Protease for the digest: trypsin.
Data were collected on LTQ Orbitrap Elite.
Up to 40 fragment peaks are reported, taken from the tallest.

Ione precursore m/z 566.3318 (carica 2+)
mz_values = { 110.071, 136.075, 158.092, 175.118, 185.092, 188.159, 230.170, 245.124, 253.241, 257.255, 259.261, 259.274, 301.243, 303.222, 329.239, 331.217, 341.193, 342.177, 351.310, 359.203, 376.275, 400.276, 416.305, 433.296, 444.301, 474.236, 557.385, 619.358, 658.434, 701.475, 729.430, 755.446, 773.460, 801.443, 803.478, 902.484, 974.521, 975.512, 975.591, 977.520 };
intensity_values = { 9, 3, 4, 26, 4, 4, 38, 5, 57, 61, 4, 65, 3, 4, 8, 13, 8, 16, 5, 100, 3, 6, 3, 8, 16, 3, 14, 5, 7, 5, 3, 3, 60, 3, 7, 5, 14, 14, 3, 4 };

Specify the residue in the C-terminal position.
Arginine, symbol R.

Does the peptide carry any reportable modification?
Yes, this peptide has a TMT 6/10/11-plex tag on the N-terminus.

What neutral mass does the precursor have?
Neutral mass: 1130.649 Da; formula: (m/z − 1.00728) × 2.

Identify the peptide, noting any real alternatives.
  [+229.1629]-TLLTDPSR (98%)

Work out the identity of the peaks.
175.118 [y1] | 359.203 [y3] | 801.443 [y7] | 331.217 [b1] | 444.301 [b2] | 557.385 [b3] | 658.434 [b4] | 773.460 [b5] | 158.092 [y1-NH3] | 245.124 [y2-NH3] | 341.193 [y3-H2O] | 342.177 [y3-NH3] | 755.446 [b5-H2O] | 303.222 [a1] | 416.305 [a2] | 185.092 [int. PS] | 230.170 [intact tag]

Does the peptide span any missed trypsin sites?
The peptide contains none.

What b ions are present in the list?
b1, b2, b3, b4 and b5.

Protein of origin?
Uncharacterized protein (MGAL_10B077959, A0A8B6D786), residues 31 to 38.